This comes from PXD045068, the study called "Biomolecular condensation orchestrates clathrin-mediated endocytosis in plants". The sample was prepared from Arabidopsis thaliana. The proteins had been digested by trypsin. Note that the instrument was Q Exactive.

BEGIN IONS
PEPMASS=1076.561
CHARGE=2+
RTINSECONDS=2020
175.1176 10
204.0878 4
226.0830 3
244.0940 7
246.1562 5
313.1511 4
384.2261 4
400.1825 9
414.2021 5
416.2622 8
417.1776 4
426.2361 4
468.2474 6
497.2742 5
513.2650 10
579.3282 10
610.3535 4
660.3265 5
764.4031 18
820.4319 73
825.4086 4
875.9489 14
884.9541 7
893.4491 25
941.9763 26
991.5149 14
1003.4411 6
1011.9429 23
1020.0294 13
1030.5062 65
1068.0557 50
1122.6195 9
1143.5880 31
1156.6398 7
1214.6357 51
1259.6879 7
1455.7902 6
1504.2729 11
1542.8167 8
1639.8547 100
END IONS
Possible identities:
1. IGVNEPSQLAIHENAYGLAR: 0.99
Mods: none | Formula: C94H150N28O30 | Share of listed intensity explained: 89% | Bond coverage: 17 of 19 | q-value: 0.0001 | Protein's organism: Arabidopsis thaliana | Order taken from the database: N14-A15, G17-L18
Fragment matches: y1 175.1176 | NE-18 internal 226.0830 | NE internal 244.0940 | y2 246.1562 | PSQ internal 313.1511 | b4 384.2261 | GVNE internal 400.1825 | y4 416.2622 | PSQL internal 426.2361 | PSQLA internal 497.2742 | b5 513.2650 | y5 579.3282 | PSQLAI internal 610.3535 | y7 764.4031 | y15^2 820.4319 | b8 825.4086 | y16-18^2 875.9489 | y16^2 884.9541 | y8 893.4491 | y17^2 941.9763 | y18^2 991.5149 | y19^2 1020.0294 | y9 1030.5062 | precursor-17^2 1068.0557 | b11 1122.6195 | y10 1143.5880 | y11 1214.6357 | b12 1259.6879 | y13 1455.7902 | y14 1542.8167 | y15 1639.8547